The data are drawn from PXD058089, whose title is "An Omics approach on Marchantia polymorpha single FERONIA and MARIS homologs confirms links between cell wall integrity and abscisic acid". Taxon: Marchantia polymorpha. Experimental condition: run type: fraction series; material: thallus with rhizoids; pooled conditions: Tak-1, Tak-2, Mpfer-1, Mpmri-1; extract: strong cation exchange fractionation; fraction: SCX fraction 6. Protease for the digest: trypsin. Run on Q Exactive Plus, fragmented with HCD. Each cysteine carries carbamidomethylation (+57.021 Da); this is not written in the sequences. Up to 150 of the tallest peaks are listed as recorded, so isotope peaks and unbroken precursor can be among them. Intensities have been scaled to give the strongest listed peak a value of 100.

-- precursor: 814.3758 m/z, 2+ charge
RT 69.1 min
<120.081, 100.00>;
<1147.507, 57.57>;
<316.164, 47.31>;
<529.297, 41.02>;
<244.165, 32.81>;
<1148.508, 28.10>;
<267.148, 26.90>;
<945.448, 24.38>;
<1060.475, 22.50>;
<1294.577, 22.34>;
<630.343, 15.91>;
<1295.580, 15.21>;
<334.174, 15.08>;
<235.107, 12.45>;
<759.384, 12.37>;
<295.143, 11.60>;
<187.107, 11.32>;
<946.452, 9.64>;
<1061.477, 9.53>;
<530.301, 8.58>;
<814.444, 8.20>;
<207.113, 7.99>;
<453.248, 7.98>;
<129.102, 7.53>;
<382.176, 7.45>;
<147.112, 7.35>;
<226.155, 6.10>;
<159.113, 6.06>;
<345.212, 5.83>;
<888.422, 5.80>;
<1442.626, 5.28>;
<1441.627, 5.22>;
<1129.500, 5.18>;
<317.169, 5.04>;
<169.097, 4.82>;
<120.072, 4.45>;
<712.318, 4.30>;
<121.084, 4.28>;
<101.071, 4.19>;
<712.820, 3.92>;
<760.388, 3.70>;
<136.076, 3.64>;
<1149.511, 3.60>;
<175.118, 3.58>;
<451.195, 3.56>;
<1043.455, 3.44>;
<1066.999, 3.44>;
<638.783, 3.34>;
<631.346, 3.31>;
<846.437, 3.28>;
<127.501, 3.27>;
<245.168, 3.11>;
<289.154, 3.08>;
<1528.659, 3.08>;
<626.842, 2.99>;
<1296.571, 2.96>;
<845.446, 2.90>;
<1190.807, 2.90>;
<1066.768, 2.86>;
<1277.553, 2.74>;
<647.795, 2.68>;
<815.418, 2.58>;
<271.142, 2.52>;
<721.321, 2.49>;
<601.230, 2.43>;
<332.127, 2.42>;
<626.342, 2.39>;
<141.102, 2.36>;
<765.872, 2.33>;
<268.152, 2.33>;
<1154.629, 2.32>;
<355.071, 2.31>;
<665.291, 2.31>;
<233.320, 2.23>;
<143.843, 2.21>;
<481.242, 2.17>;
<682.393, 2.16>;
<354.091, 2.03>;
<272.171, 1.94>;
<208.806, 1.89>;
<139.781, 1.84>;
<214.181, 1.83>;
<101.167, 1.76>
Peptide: VSFFSDGEETPSTPK
Match confidence: 0.99
PTMs: none
Elemental formula: C72H106N16O27
Calculated mass: 1626.7413 Da
Backbone bonds with an ion: 12 of 14
Neutral mass: 1626.737 Da
Ion assignments:
120.081,imm. F
121.084,imm. F iso1
129.102,y1-18
147.112,y1
159.113,a2
169.097,b2-18
187.107,b2
207.113,int. SF-28
226.155,y2-18
235.107,int. SF
244.165,y2
245.168,y2 iso1
267.148,int. FF-28
268.152,int. FF-28 iso1
295.143,int. FF
316.164,b3-18
317.169,b3-18 iso1
334.174,b3
345.212,y3
382.176,int. SFF
453.248,a4
481.242,b4
529.297,y5
530.301,y5 iso1
630.343,y6
631.346,y6 iso1
638.783,y12-18(2+)
647.795,y12(2+)
665.291,b6-18
712.318,y13-18(2+)
712.820,y13-18(2+) iso1
721.321,y13(2+)
759.384,y7
760.388,y7 iso1
888.422,y8
945.448,y9
946.452,y9 iso1
1043.455,y10-17
1060.475,y10
1061.477,y10 iso1
1129.500,y11-18
1147.507,y11
1148.508,y11 iso1
1149.511,y11 iso2
1277.553,y12-17
1294.577,y12
1295.580,y12 iso1